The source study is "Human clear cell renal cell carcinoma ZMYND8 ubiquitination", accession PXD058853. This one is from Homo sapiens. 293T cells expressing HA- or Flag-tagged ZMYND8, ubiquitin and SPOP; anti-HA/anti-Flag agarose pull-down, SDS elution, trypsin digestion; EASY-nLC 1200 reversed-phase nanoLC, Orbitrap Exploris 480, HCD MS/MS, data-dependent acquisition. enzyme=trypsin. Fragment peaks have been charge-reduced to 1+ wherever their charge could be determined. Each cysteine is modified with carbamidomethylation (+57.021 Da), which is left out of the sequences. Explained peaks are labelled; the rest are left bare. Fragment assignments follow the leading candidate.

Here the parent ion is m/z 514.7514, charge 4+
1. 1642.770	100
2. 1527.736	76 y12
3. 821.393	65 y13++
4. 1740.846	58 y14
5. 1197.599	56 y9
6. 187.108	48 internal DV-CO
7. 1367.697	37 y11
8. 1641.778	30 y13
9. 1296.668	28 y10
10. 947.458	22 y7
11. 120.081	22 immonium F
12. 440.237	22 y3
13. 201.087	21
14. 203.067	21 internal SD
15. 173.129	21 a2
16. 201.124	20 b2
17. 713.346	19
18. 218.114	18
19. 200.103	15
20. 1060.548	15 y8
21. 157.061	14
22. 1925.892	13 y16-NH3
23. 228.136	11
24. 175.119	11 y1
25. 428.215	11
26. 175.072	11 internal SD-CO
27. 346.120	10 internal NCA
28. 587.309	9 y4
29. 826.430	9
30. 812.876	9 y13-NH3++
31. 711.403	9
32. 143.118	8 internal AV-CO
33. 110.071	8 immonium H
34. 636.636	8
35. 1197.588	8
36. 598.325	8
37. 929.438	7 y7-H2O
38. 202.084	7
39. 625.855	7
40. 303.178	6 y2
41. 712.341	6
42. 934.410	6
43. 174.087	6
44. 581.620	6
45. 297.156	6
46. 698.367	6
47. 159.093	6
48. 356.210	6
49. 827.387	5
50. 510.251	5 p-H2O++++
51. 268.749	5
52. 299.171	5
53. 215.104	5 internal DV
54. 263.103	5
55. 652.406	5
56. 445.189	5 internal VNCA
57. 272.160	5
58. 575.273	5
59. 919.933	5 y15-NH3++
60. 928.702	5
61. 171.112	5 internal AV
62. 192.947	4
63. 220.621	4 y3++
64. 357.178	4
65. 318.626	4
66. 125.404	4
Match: ISDVNCAVHLCSLFHQR
Match confidence: high
Error: -0.7 ppm | Explained intensity: 64% | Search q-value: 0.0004 | Order taken from the database: I1-S2, C11-L13